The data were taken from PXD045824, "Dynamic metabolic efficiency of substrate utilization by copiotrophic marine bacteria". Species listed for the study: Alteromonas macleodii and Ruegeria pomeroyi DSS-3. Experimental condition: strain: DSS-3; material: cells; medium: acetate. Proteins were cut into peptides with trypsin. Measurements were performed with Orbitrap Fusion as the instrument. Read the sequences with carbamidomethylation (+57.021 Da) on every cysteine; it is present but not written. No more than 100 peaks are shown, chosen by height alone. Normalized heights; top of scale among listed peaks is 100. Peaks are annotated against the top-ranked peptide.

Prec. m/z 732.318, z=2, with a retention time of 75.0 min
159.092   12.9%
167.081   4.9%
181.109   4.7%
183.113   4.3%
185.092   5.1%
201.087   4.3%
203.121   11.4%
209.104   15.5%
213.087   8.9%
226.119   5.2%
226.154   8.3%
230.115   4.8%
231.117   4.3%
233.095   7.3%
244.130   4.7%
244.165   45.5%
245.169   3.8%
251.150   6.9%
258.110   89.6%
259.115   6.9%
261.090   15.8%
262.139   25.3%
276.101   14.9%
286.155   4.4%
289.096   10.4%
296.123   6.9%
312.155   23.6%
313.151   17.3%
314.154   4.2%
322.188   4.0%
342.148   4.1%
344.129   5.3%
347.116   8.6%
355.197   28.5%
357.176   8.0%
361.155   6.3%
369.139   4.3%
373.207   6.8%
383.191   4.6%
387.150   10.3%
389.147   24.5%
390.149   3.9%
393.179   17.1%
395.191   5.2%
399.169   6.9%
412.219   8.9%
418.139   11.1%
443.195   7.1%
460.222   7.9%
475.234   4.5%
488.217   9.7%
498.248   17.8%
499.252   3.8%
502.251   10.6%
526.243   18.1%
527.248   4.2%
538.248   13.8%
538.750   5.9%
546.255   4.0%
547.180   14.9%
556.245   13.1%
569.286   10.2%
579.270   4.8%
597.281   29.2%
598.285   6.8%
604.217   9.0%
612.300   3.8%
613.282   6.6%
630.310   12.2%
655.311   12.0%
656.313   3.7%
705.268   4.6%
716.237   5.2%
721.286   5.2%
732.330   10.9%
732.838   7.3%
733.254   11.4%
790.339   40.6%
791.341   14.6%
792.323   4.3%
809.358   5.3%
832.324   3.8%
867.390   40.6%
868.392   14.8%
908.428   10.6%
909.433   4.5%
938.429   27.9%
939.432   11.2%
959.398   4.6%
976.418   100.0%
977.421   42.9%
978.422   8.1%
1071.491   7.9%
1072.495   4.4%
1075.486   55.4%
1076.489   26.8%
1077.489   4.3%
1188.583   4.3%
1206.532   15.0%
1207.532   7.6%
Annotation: 244.165 y2 | 373.207 y3 | 502.251 y4 | 630.310 y5 | 790.339 y6 | 976.418 y7 | 1075.486 y8 | 538.248 y8²⁺ | 1206.532 y9 | 258.110 b3 | 389.147 b4 | 488.217 b5 | 226.154 y2-H2O | 355.197 y3-H2O | 612.300 y5-H2O | 613.282 y5-NH3 | 959.398 y7-NH3 | 230.115 a3 | 361.155 a4 | 460.222 a5 | 201.087 internal AE | 203.121 internal MV-CO | 231.117 internal MV | 233.095 internal EM-CO | 261.090 internal EM | 286.155 internal VW | 289.096 internal CQ | 347.116 internal WC | 369.139 internal QEE-H2O | 387.150 internal QEE | 418.139 internal CQE | 547.180 internal CQEE | 604.217 internal WCQE | 159.092 Imm-W | 245.169 y2 M+1 | 259.115 b3 M+1 | 390.149 b4 M+1 | 538.750 y8²⁺ M+1 | 791.341 y6 M+1 | 977.421 y7 M+1 | 978.422 y7 M+2 | 1076.489 y8 M+1 | 1077.489 y8 M+2 | 1207.532 y9 M+1
Interpretation: GAEMVWCQEEPK
How sure: firm, 99%
Other candidates: none found
Mods: only the fixed ones
Formula: C62H94N16O21S2
Monoisotopic mass: 1462.6221 Da
Cleavages seen: 8 of 11
Order not shown by the fragments: G1-E3, P11-K12
Likely also present: GSMLHAPDVYMDK, charge 2, m/z 732.34; its peaks: 262.139 y2 | 276.101 b3 | 393.179 y3 | 526.243 b5 | 556.245 y4 | 597.281 b6 | 655.311 y5 | 809.358 b8 | 867.390 y7 | 908.428 b9 | 938.429 y8 | 1071.491 b10